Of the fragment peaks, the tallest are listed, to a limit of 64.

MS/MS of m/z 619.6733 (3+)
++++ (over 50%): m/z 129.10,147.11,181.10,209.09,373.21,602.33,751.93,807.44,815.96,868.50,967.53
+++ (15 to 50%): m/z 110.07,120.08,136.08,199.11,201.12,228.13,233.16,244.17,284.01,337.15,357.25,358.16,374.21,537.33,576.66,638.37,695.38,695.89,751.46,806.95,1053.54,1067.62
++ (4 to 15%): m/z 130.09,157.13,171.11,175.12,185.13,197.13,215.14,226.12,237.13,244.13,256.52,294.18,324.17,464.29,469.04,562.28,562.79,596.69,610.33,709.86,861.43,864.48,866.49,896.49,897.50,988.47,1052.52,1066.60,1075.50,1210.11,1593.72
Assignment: (+42.01)-SPQLSVHVTDLTHRPK - 99%
Modifications: acetylation on the N-terminus; Formula: C81H133N25O25; Monoisotopic mass: 1855.9904 Da; Species: Homo sapiens; Stretches of unproven order: S5-V6, H13-R14
Fragment matches:
- 209.09: b2-H2O
- 807.44: y14-NH3++
- 602.33: y10++
- 129.10: y1-H2O
- 815.96: y14++
- 147.11: y1
- 967.53: y8
- 751.93: y13++
- 695.89: y12++ 13C
- 806.95: y14-H2O++
- 110.07: H immonium
- 695.38: y12++
- 199.11: a2
- 751.46: y6
- 201.12: int LS
- 537.33: y4
- 244.17: y2
- 638.37: y5
- 337.15: b3-H2O
- 226.12: int PQ
- 1066.60: y9
- 324.17: int SVH
- 864.48: y15++
- 130.09: y1-NH3
- 866.49: y7
- 610.33: b11++
- 197.13: int LT-H2O
- 237.13: int VH
- 215.14: int LT

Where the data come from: The sample was taken from Homo sapiens. Cleaved with trypsin. Method used for fragmentation: HCD.